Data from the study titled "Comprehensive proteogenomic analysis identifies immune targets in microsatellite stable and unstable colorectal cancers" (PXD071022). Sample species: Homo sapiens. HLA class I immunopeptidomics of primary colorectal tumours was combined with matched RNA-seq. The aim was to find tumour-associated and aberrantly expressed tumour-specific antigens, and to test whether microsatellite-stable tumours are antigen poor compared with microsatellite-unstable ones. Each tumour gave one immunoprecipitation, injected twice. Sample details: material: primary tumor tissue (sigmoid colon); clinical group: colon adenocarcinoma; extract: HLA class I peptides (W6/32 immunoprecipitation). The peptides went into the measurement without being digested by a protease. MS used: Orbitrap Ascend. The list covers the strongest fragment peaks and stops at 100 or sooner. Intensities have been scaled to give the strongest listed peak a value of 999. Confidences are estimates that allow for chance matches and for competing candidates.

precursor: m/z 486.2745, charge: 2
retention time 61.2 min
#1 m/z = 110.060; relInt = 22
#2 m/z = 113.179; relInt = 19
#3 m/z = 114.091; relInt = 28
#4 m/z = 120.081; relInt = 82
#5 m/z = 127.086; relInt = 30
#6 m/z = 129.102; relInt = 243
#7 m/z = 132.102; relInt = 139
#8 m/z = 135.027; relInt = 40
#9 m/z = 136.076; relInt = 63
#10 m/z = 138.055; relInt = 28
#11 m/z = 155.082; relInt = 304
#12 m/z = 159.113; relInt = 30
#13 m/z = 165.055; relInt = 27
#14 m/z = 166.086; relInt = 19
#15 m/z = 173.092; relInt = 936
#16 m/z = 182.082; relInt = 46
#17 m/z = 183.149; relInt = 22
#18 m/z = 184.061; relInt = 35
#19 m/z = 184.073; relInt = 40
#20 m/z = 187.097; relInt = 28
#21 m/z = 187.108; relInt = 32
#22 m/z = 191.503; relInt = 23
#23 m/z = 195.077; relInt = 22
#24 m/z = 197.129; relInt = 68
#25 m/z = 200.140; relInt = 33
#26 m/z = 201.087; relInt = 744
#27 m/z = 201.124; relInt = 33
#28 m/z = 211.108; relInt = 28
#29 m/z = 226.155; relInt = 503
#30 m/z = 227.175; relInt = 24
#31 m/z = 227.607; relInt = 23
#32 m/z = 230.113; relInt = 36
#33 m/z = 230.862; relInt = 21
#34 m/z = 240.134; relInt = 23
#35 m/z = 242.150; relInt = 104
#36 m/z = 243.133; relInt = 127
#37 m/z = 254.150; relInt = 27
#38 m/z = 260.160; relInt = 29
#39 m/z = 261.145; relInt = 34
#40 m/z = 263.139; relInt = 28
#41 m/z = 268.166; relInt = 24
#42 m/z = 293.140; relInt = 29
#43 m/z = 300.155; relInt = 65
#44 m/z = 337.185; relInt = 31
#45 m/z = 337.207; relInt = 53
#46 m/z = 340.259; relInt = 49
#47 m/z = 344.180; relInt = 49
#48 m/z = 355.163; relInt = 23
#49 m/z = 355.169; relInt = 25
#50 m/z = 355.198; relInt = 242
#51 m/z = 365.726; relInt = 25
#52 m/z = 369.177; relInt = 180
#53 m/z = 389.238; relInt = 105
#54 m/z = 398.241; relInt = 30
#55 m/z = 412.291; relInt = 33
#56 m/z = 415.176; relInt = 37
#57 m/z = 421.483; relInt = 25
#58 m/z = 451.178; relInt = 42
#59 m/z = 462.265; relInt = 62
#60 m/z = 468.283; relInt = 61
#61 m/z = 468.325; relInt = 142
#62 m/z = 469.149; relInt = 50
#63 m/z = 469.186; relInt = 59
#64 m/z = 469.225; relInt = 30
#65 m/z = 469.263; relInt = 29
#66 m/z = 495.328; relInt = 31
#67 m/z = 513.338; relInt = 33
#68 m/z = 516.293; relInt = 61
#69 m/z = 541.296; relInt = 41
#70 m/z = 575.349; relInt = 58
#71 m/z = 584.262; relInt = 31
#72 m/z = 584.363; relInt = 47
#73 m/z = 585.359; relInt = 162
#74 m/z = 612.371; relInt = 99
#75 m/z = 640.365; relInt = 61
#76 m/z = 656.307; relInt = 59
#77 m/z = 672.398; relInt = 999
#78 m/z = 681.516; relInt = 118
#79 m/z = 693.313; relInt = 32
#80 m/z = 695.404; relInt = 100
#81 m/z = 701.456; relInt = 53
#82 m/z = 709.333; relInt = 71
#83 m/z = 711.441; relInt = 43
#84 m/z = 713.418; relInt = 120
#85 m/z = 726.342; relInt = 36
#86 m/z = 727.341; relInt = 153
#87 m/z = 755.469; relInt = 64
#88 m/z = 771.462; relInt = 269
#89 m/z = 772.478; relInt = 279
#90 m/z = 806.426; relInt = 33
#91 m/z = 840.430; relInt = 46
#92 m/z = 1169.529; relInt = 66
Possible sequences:
- AEVSVPKEL (near certain)
Molecular formula: C43H74N10O15
Theoretical neutral mass: 970.5335 Da
Intensity explained: 54%
Bond coverage: 6 of 8
Protein's organism: Homo sapiens
Precursor neutral mass: 970.534 Da
Peak labels: y1-H2O+ 114.091, y1+ 132.102, int(VS-CO) 159.113, a2+ 173.092, int(VS) 187.108, int(VP) 197.129, b2+ 201.087, int(PK) 226.155, y2-H2O+ 243.133, y2+ 261.145, b3+ 300.155, int(PKE-H2O) 337.185, int(PKE) 355.198, b4-H2O+ 369.177, y3+ 389.238, y4-H2O+ 468.283, y4-NH3+ 469.263, y5+ 585.359, y6+ 672.398, y7+ 771.462